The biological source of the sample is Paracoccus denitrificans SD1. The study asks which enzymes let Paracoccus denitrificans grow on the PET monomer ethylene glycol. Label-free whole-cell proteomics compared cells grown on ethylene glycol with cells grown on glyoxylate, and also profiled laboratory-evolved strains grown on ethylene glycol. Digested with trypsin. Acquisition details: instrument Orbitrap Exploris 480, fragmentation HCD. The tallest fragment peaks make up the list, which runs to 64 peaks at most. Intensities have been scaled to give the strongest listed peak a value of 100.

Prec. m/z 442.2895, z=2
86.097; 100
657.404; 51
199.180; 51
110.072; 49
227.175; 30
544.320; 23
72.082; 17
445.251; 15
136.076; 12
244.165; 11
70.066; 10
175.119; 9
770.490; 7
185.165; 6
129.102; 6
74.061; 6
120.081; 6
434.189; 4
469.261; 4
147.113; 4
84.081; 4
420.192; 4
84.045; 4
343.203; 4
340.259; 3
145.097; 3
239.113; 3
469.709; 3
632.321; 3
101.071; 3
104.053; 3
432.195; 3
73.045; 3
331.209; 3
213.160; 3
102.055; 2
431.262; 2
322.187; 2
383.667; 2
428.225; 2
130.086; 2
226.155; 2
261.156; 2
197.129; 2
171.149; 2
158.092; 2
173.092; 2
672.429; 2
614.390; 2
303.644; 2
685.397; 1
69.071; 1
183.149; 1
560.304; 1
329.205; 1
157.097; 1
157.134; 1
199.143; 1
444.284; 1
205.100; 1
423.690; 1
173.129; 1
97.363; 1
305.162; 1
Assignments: 175.119 -> y1 +R | 331.209 -> y3 +GV | 445.251 -> y4 +N | 544.320 -> y5 +V | 657.404 -> y6 +L | 329.205 -> y6^2 | 770.490 -> y7 +L | 227.175 -> b2 +LL | 340.259 -> b3 +L | 158.092 -> y1-17 | 428.225 -> y4-17 | 199.180 -> a2 | 129.102 -> int GV-28 | 157.097 -> int GV | 185.165 -> int LV-28 | 213.160 -> int LV | 72.082 -> imm(V) | 86.097 -> imm(L/I)
Top hit: LLLVNGVR
Certainty: 99%
Next best: n/a
Formula: C40H74N12O10
Monoisotopic mass: 882.5651 Da
Precursor mass error: -0.7 ppm
Explained intensity: 64%
Cleavages seen: 6 of 7
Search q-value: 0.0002
Organism: Paracoccus denitrificans
Observed mass: 882.564 Da